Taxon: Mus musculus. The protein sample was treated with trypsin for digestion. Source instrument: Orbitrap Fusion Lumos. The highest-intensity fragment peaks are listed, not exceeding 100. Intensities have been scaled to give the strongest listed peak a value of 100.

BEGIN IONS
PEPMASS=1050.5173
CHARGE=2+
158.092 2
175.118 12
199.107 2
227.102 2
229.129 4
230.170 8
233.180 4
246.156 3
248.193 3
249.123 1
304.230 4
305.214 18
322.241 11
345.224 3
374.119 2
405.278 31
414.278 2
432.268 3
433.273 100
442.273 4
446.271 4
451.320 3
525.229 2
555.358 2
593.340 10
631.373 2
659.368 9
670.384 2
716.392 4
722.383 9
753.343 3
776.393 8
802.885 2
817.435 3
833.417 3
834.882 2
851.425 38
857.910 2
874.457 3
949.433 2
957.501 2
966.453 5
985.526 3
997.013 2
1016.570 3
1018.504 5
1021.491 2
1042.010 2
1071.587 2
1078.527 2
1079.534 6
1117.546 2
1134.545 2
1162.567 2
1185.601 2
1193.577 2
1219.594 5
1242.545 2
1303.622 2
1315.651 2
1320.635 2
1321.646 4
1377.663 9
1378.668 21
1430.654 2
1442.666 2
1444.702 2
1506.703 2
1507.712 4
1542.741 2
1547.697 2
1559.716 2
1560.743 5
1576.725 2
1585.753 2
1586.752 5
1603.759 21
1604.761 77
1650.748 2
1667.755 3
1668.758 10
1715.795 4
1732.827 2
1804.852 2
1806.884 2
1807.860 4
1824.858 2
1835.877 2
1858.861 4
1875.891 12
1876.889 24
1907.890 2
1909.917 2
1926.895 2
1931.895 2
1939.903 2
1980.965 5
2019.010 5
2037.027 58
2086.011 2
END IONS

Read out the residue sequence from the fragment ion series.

Precursor m/z = 1050.5173, charge = 2+, neutral mass = 2099.020 Da.

The y series is read from the C-terminus and starts from water plus a proton (19.018):
y1 175.118: +156.100 = R
y2 246.156: +71.038 = A
y3 345.224: +99.068 = V
y4 446.271: +101.047 = T
y5 593.340: +147.069 = F
y6 722.383: +129.043 = E
y7 851.425: +129.042 = E
y8 966.453: +115.028 = D
y9 1079.534: +113.081 = L/I
y(n) 1667.755: +588.221 = a gap of unknown composition
Remaining mass between the last y ion and MH+: 432.27 = Q with the terminal +304.21

b ladder, starting at 1.007 for a proton, read from the N-terminus:
b1 433.273: +432.266 = Q with the terminal +304.21
b3 659.368: +226.095 = a gap (could be E + P, in either order)
b4 716.392: +57.024 = G
b5 817.435: +101.043 = T
b6 874.457: +57.022 = G
b7 1021.491: +147.034 = M(+15.99)

Sequence with mass gaps: (tmtpro)-Q<gap 226.095>GTGM(ox)LDEEFTVAR. Leu and Ile weigh the same, so both are written L.

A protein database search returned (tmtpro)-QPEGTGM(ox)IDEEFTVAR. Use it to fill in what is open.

Gap 226.095 -> PE (226.095)
Total: 2099.017 Da calculated, 2099.020 Da from the precursor.

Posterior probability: 0.99
Assigned peaks: y1+ +R = 175.12, y2+ +A = 246.16, y3+ +V = 345.22, y4+ +T = 446.27, y5+ +F = 593.34, y6+ +E = 722.38, y7+ +E = 851.43, y8+ +D = 966.45, y9+ +I = 1079.53, y15+ = 1667.76, b1+ +(tmtpro)-Q = 433.27, b3+ +PE = 659.37, b4+ +G = 716.39, b5+ +T = 817.44, b6+ +G = 874.46, b7+ +M(ox) = 1021.49, y1-NH3+ = 158.09, y2-NH3+ = 229.13, y7-H2O+ = 833.42, y8-NH3+ = 949.43, y10-CH4SO+ = 1162.57, y11-CH4SO+ = 1219.59, y12-CH4SO+ = 1320.64, y13-CH4SO+ = 1377.66, y14-CH4SO+ = 1506.70, y15-CH4SO+ = 1603.76, b7-CH4SO+ = 957.50, b8-NH3+ = 1117.55, b9-CH4SO+ = 1185.60, b15-H2O+ = 1907.89, a1+ = 405.28, a3+ = 631.37, precursor-NH3++ = 1042.01, int(PE-CO) = 199.11, int(PE) = 227.10, int(FT) = 249.12, int(DEE) = 374.12, cleaved tag = 305.21